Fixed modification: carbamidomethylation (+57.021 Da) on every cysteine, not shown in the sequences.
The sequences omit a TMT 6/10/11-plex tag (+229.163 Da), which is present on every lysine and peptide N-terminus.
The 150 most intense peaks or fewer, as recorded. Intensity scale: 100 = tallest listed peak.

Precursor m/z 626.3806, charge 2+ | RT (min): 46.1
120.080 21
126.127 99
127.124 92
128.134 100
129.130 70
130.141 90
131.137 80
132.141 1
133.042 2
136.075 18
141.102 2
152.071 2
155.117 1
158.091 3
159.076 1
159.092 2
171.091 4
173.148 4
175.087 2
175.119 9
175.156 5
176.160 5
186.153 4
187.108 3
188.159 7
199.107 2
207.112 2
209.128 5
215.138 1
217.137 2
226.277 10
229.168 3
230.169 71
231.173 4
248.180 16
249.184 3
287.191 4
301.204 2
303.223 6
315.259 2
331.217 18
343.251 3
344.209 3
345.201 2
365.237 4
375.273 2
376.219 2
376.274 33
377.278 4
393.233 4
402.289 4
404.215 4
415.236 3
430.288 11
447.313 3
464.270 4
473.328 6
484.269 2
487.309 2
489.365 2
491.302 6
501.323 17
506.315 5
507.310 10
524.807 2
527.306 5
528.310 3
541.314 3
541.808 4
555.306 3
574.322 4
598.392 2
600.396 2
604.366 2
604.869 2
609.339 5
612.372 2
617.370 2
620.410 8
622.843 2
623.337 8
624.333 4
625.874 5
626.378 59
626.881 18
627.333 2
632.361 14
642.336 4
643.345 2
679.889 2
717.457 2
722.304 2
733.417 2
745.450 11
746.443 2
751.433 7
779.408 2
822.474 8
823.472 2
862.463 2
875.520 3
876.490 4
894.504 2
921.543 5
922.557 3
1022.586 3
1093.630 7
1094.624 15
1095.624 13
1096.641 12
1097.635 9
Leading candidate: TVAMLMK
Reliability: 99%
Modified residues: only the fixed ones
Precursor mass error: -2.4 ppm
Explained intensity: 72%
Bond coverage: 6 of 6
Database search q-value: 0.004
Source protein: Bifunctional methylenetetrahydrofolate dehydrogenase/cyclohydrolase, mitochondrial (MTHFD2, P13995)
Location: 316-322
Organism: Homo sapiens
Cleavage: one end was not made by the enzyme
Stretches of unproven order: none
Annotation: 128.134 reporter; 126.127 reporter; 127.124 reporter; 130.141 reporter; 131.137 reporter; 230.169 cleaved tag; 129.130 reporter; 626.378 precursor++; 376.274 y1; 626.881 precursor++ M+1; 331.217 b1; 501.323 b3; 632.361 b4; 430.288 b2; 745.450 b5; 507.310 y2; 822.474 y5; 620.410 y3; 751.433 y4; 473.328 a3; 303.223 a1; 921.543 y6; 402.289 a2; 231.173 cleaved tag M+1; 876.490 b6; 377.278 y1 M+1; 415.236 int VAML; 604.366 a4; 376.219 y4++; 617.370 precursor-H2O++; 823.472 y5 M+1; 132.141 reporter M+1

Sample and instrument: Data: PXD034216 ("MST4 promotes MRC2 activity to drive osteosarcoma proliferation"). The specimen is from Homo sapiens. Experimental condition: strain: SaOS-2; material: osteosarcoma cells; tmt mix: MST4 overexpression and empty vector control, three replicates each. The enzyme used for digestion was trypsin. Mass spectrometer Orbitrap Fusion, fragmentation HCD.